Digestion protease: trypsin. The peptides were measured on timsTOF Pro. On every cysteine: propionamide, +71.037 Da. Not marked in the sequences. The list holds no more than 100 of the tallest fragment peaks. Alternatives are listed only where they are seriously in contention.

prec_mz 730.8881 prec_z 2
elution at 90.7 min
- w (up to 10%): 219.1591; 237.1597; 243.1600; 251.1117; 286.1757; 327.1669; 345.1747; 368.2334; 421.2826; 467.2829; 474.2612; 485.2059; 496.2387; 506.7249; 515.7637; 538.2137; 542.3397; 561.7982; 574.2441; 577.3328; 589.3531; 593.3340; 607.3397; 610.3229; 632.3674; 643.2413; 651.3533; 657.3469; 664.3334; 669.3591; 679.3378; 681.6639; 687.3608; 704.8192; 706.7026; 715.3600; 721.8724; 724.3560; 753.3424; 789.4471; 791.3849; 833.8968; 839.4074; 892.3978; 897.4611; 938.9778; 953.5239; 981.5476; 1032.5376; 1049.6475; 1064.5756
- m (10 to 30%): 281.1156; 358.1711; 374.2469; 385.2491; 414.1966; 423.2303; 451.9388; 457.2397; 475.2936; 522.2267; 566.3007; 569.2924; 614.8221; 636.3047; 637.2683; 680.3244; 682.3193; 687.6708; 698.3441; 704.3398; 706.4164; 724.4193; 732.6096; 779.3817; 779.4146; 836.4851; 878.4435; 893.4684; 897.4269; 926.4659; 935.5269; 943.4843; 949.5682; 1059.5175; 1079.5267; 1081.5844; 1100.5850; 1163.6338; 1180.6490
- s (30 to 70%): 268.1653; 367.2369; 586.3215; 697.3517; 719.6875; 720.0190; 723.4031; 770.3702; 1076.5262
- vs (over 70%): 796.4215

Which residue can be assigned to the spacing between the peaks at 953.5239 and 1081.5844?
The observed gap, 128.0605, agrees with the residue mass of glutamine (Q), 128.0586.

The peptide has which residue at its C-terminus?
Aspartate, D.

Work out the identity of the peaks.
m/z 697.35: int(PELTQQ)
m/z 1076.53: y9
m/z 268.17: b3-H2O
m/z 367.24: b4-H2O
m/z 724.42: b7
m/z 569.29: int(PELTQ)
m/z 1081.58: b10
m/z 457.24: int(TQQV)
m/z 385.25: b4
m/z 281.12: y2
m/z 1163.63: b11-NH3
m/z 935.53: b9-H2O
m/z 358.17: int(TQQ)
m/z 636.30: y5
m/z 1180.65: b11
m/z 1059.52: y9-NH3
m/z 706.42: b7-H2O
m/z 1064.58: b10-NH3
m/z 593.33: b6-H2O
m/z 953.52: b9
m/z 286.18: b3
m/z 721.87: p-H2O^2

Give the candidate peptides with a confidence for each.
1) ALTVPELTQQVFD	99%